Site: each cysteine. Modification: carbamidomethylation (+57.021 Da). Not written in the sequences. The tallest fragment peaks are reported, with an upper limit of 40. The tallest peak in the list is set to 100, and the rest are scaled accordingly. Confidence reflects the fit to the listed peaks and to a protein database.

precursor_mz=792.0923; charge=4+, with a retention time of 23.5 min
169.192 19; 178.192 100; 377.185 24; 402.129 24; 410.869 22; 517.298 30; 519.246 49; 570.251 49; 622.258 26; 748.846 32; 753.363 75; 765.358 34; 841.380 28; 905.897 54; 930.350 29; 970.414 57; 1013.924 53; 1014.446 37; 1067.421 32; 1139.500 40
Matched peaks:
519.246: y5
1139.500: y11
570.251: y11 2+
753.363: b7
377.185: b7 2+
841.380: b16 2+
905.897: b17 2+
970.414: b18 2+
1013.924: b19 2+
Sequence: ERSPEGPREEEAAGGEEESPDSSPHGEASR (60%); else another sequence or form (40%)
Observed mass: 3164.340 Da

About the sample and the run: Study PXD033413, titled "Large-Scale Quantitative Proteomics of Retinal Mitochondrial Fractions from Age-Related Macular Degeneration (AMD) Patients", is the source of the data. The sample derives from Homo sapiens. Recorded for this sample: material: retinal pigment epithelium, organelle-enriched fraction; clinical group: early AMD (Minnesota Grading System stage 2). The digest was prepared with trypsin. The spectra were recorded on Orbitrap Fusion Lumos.